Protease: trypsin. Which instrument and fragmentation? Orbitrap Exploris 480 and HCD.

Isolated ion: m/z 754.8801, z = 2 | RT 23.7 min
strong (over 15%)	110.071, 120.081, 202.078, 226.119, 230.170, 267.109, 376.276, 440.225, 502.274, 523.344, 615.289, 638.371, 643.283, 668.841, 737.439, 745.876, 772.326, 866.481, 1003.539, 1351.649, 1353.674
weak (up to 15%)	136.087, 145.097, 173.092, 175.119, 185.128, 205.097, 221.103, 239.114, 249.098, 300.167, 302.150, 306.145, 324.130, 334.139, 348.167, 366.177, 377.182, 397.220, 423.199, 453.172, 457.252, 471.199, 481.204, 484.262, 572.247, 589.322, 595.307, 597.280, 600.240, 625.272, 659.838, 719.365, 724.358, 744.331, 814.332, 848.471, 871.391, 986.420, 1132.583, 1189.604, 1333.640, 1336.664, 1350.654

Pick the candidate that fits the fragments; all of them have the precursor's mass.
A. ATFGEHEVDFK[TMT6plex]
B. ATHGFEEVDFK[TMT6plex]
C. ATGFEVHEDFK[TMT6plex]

Candidate A: ATFGEHEVDFK[TMT6plex]. Matched b and y ions stand at 19 for A, 13 for B and 13 for C.

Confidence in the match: near certain
Marked peaks: [(110.071, "imm H"), (120.081, "imm F"), (145.097, "a2"), (173.092, "b2"), (205.097, "int FG"), (230.170, "whole tag"), (239.114, "int EH-CO"), (249.098, "int EH-H2O"), (267.109, "int EH"), (302.150, "b3-H2O"), (306.145, "int TFG"), (324.130, "int GEH"), (334.139, "int FGE"), (348.167, "int HEV-H2O"), (366.177, "int HEV"), (376.276, "y1"), (377.182, "b4"), (453.172, "int GEHE"), (471.199, "int FGEH"), (481.204, "int HEVD"), (502.274, "y6++"), (523.344, "y2"), (595.307, "y8++"), (615.289, "a6"), (625.272, "b6-H2O"), (638.371, "y3"), (643.283, "b6"), (659.838, "y9-H2O++"), (668.841, "y9++"), (719.365, "y10++"), (737.439, "y4"), (744.331, "a7"), (745.876, "precursor-H2O++"), (772.326, "b7"), (848.471, "y5-H2O"), (866.481, "y5"), (871.391, "b8"), (986.420, "b9"), (1003.539, "y6"), (1132.583, "y7"), (1189.604, "y8"), (1336.664, "y9")]